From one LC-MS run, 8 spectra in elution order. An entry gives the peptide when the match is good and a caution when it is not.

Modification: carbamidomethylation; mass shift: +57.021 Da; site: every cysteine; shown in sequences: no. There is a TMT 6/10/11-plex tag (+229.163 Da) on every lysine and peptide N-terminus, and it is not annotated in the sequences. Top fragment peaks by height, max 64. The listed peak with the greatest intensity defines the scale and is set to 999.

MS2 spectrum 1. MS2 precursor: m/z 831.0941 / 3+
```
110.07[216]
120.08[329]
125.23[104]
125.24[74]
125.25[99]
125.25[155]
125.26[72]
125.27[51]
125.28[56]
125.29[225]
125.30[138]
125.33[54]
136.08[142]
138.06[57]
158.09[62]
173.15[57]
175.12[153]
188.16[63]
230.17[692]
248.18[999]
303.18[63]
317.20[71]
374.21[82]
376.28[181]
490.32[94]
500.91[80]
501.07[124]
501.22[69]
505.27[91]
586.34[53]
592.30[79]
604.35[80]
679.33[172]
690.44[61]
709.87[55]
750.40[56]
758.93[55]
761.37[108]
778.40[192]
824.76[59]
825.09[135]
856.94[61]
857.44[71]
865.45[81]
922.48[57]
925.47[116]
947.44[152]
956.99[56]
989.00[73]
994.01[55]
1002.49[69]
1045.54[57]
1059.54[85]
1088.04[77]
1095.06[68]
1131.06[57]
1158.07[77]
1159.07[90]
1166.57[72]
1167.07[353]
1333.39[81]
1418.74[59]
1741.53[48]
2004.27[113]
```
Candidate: SGMSSVFFNKGENCIAAGR picked at isotope +1 (confident)
Monoisotopic mass: 2489.2561 Da
Bonds covered: 14 of 18
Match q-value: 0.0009
From protein: 10-formyltetrahydrofolate dehydrogenase (aldh1l1, A0A8C5B7S4)
Explained peaks:
y1+ +R	175.12
y3+ +AG	303.18
y4+ +A	374.21
y7+ +NCI	761.37
y9+ +GE	947.44
y11+ +NK	1418.74
y11++	709.87
y13++ +FF	856.94
b1+ +S	317.20
b3+ +GM	505.27
b4+ +S	592.30
b5+ +S	679.33
b6+ +V	778.40
b7+ +F	925.47
b12++	865.45
b13++ +N	922.48
b14++ +C	1002.49
y1-NH3+	158.09
a6+	750.40
precursor-H2O+++	824.76
precursor-NH3+++	825.09
F immonium	120.08
whole tag	230.17
y13++ isotope	857.44

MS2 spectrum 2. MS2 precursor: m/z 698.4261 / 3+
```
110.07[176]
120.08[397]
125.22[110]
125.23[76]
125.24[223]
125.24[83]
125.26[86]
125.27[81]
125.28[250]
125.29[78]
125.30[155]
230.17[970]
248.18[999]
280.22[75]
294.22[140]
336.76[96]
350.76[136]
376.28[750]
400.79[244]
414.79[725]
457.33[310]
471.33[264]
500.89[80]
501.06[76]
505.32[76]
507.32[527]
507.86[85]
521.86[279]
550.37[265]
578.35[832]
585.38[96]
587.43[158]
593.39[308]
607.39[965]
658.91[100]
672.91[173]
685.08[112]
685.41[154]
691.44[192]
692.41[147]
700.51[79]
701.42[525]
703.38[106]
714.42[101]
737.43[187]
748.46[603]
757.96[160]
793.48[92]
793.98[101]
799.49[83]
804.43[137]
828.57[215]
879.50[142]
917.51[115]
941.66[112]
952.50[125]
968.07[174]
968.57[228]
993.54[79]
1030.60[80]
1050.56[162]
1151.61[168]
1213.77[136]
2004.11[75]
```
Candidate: KLQITGNMGLAMK picked at isotope +1 (confident)
Monoisotopic mass: 2091.2517 Da
Bonds covered: 12 of 12
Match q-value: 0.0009
From protein: Sterol carrier protein 2 (scp2a, A0A8C5AW63)
Explained peaks:
y1+ +K	376.28
y2+ +M	507.32
y3+ +A	578.35
y4+ +L	691.44
y5+ +G	748.46
y6+ +M	879.50
y7+ +N	993.54
y8+ +G	1050.56
y9+ +T	1151.61
b1+ +K	587.43
b1++	294.22
b2+ +L	700.51
b2++	350.76
b3+ +Q	828.57
b3++	414.79
b4+ +I	941.66
b4++	471.33
b5++ +T	521.86
b6++ +G	550.37
b7+ +N	1213.77
b7++	607.39
b8++ +M	672.91
b9++ +G	701.42
b10++ +L	757.96
b11++ +A	793.48
precursor-NH3+++	692.41
whole tag	230.17
b11++ isotope	793.98

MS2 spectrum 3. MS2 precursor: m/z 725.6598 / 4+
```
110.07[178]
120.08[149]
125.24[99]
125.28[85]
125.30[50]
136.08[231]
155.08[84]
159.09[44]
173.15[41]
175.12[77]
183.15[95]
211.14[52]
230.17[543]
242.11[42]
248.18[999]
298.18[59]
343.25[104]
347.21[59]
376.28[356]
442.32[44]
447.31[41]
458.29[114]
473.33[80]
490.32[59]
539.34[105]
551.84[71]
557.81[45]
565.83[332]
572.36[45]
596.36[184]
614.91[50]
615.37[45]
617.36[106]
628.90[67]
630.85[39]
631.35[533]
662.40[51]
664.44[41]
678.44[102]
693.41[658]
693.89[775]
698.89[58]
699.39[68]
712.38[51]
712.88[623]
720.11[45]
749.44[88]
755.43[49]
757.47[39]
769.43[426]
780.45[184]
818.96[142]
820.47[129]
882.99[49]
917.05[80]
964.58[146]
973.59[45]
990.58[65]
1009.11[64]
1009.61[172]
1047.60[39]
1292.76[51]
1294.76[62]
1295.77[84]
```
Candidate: KGGVDSQMYLVQSGPLSPGYK picked at isotope +1 (confident)
Monoisotopic mass: 2897.5930 Da
Bonds covered: 14 of 20
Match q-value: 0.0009
From protein: Fibrinogen beta chain (fgb, A0A8C5FEF8)
Explained peaks:
y1+ +K	376.28
y2+ +Y	539.34
y3+ +G	596.36
y4+ +P	693.41
y4++	347.21
y5+ +S	780.45
y7+ +PL	990.58
y8+ +G	1047.60
b5++	458.29
b7++ +SQ	565.83
b8++ +M	631.35
b9++ +Y	712.88
b10++ +L	769.43
b11++ +V	818.96
b12++ +Q	882.99
int GP	155.08
int PL-CO	183.15
int PL	211.14
int SGP	242.11
int PLS	298.18
Y immonium	136.08
whole tag	230.17

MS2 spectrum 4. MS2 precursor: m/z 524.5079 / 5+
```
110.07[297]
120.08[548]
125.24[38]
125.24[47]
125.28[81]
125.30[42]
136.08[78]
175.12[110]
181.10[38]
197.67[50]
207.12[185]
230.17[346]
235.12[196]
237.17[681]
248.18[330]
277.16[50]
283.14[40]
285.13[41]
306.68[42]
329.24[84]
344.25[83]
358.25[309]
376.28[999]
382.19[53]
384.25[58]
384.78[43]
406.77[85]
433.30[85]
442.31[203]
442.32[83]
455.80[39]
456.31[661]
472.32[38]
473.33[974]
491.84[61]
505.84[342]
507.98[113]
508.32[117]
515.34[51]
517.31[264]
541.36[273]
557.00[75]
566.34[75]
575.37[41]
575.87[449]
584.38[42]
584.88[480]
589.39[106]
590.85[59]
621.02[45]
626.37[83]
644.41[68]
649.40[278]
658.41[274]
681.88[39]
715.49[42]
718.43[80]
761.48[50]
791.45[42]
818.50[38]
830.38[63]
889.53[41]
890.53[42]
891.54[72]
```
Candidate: KGAPVVASFPHFYLGDPK picked at isotope +1 (confident)
Monoisotopic mass: 2616.5037 Da
Bonds covered: 11 of 17
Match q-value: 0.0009
From protein: Nucleoporin 54 (LOC115542882, A0A8C4ZJF5)
Explained peaks:
y1+ +K	376.28
y2+ +P	473.33
y2++	237.17
b3+ +KGA	715.49
b3++	358.25
b4++ +P	406.77
b5++ +V	456.31
b6++ +V	505.84
b7++ +A	541.36
b8++ +S	584.88
b9++ +F	658.41
b11+++ +PH	517.31
b12+++ +F	566.34
b8-H2O++	575.87
b9-H2O++	649.40
int PH-CO	207.12
int PH	235.12
int HF	285.13
int FPH	382.19
H immonium	110.07
F immonium	120.08
Y immonium	136.08
whole tag	230.17

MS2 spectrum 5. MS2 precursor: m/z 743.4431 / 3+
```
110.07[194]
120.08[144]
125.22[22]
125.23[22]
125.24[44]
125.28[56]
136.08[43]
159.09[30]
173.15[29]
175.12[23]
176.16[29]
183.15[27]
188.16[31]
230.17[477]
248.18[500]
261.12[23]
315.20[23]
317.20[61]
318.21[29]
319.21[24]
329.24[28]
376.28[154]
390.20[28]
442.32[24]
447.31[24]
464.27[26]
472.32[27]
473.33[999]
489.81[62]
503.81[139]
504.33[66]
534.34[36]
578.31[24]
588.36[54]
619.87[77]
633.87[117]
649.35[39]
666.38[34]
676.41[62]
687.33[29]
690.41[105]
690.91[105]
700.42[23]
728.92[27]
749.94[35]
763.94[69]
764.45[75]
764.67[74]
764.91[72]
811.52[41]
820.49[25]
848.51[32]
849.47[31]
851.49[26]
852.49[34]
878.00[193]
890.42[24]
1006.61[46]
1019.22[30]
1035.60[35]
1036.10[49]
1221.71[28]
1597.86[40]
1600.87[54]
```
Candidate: SFGGAKPYIFIDPK picked at isotope +1 (confident)
Monoisotopic mass: 2226.3021 Da
Bonds covered: 11 of 13
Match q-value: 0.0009
Explained peaks:
y1+ +K	376.28
y2+ +P	473.33
y3+ +D	588.36
y5+ +FI	848.51
y8+ +PYI	1221.71
b1+ +S	317.20
b2+ +F	464.27
b4+ +GG	578.31
b5+ +A	649.35
b6+ +K	1006.61
b6++	503.81
b8++ +PY	633.87
b9++ +I	690.41
b10++ +F	763.94
b11++ +I	820.49
b12++ +D	878.00
int PY	261.12
F immonium	120.08
Y immonium	136.08
whole tag	230.17
b9++ isotope	690.91
b10++ isotope	764.45

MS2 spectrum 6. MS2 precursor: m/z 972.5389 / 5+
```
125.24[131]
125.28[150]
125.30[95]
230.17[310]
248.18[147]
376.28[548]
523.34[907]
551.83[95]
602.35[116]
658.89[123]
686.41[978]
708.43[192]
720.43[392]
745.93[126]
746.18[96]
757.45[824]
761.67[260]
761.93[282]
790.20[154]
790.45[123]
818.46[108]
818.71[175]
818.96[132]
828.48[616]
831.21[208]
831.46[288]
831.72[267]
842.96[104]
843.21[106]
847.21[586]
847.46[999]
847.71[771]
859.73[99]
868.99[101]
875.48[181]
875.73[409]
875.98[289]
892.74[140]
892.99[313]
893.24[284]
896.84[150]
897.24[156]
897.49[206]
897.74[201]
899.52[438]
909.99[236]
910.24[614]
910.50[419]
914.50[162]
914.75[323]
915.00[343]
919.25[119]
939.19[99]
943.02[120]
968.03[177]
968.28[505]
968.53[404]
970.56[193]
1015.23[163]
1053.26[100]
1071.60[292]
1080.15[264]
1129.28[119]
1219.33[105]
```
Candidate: GKETVETLVSEGLKPM[+15.9949]FHQLDINDLSSITAAAAYFK picked at isotope +2 (leaning)
Explained peaks:
y1+ +K	376.28
y2+ +F	523.34
y3+ +Y	686.41
y4+ +A	757.45
y5+ +A	828.48
y6+ +A	899.52
y7+ +A	970.56
y8+ +T	1071.60
b6++	551.83
b7++ +T	602.35
b8++ +L	658.89
b9++ +V	708.43
b14++	1080.15
b14+++	720.43
b19+++	939.19
b21+++ +LD	1015.23
b24+++ +IND	1129.28
precursor-H2O^5	968.53
whole tag	230.17

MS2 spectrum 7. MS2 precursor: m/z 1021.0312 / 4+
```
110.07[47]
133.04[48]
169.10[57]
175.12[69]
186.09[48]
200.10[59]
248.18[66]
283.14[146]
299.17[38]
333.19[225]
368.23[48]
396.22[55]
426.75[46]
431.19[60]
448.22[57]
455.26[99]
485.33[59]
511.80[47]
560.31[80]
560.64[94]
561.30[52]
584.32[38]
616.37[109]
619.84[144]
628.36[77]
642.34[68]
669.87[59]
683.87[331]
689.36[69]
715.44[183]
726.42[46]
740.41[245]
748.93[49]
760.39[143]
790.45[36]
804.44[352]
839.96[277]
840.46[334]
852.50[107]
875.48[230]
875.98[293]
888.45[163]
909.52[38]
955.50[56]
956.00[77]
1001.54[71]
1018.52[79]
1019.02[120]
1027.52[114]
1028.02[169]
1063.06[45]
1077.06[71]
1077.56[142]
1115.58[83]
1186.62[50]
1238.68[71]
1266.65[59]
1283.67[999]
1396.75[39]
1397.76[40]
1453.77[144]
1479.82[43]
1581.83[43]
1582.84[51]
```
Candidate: ALAMVHGLTDQLQAACSGVVSSAQGLPANIQAQLDSAR picked at isotope +3 (fairly confident)
Monoisotopic mass: 4077.0938 Da
Bonds covered: 29 of 37
From protein: Perilipin (plin3, A0A8C5F960)
Explained peaks:
y1+ +R	175.12
y3+ +SA	333.19
y4+ +D	448.22
y5+ +L	561.30
y6+ +Q	689.36
y7+ +A	760.39
y8+ +Q	888.45
y9+ +I	1001.54
y10+ +N	1115.58
y11+ +A	1186.62
y12+ +P	1283.67
y12++	642.34
y13+ +L	1396.75
y14+ +G	1453.77
y15+ +Q	1581.83
b3+ +ALA	485.33
b4+ +M	616.37
b5+ +V	715.44
b6+ +H	852.50
b6++	426.75
b7+ +G	909.52
b7++	455.26
b8++ +L	511.80
b10+ +TD	1238.68
b10++	619.84
b11++ +Q	683.87
b12+ +L	1479.82
b12++	740.41
b13++ +Q	804.44
b14++ +A	839.96
b15++ +A	875.48
b16++ +C	955.50
b18++ +SG	1027.52
b19++ +V	1077.06
y4-NH3+	431.19
y12-NH3+	1266.65
b18-H2O++	1018.52
b18-NH3++	1019.02
int PA	169.10
int QG	186.09
int QA	200.10
int PAN	283.14
int QGL	299.17
int QGLP	396.22
H immonium	110.07
C(cam) immonium	133.04
b14++ isotope	840.46
b15++ isotope	875.98
b16++ isotope	956.00
b18++ isotope	1028.02
b19++ isotope	1077.56
y13+ isotope	1397.76
y15+ isotope	1582.84

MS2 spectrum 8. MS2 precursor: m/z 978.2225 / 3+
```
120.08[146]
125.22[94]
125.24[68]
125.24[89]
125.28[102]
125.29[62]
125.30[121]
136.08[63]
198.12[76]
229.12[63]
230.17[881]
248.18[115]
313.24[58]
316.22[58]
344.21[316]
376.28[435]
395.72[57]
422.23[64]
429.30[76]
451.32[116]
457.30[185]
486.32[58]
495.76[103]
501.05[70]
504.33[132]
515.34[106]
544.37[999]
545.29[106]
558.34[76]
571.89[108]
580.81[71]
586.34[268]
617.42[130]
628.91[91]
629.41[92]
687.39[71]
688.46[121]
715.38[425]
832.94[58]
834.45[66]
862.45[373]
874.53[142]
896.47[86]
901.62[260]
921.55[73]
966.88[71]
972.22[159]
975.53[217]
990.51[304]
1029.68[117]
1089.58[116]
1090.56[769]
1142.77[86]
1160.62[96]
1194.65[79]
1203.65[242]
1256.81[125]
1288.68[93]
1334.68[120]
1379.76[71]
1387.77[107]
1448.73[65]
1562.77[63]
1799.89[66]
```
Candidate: NLEEFIDIMNNLNLQKPAK picked at isotope +1 (confident)
Monoisotopic mass: 2930.6508 Da
Bonds covered: 17 of 18
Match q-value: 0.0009
From protein: Persulfide dioxygenase ETHE1, mitochondrial (ethe1, A0A8C5CH08)
Explained peaks:
y1+ +K	376.28
y3+ +PA	544.37
y4+ +K	901.62
y4++	451.32
y5+ +Q	1029.68
y5++	515.34
y6+ +L	1142.77
y6++	571.89
y7+ +N	1256.81
y7++	628.91
y12++	921.55
b1+ +N	344.21
b2+ +L	457.30
b3+ +E	586.34
b4+ +E	715.38
b5+ +F	862.45
b6+ +I	975.53
b7+ +D	1090.56
b8+ +I	1203.65
b9+ +M	1334.68
b10+ +N	1448.73
b11+ +N	1562.77
b16++	1194.65
a1+	316.22
a2+	429.30
a3+	558.34
a4+	687.39
a5+	834.45
precursor-NH3+++	972.22
int ID	229.12
int QK	486.32
F immonium	120.08
whole tag	230.17
y7++ isotope	629.41

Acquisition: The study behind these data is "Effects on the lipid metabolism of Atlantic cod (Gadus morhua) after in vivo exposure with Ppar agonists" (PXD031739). Species of origin: Gadus morhua. Juvenile male Atlantic cod were injected with the Ppar agonists WY-14,643 or GW501516 at low and high dose, or with solvent control. Liver proteomics with TMT 10-plex labelling was used to study effects on lipid metabolism. Cleaved with trypsin. The mass spectrometer used was Q Exactive, with HCD as the fragmentation method.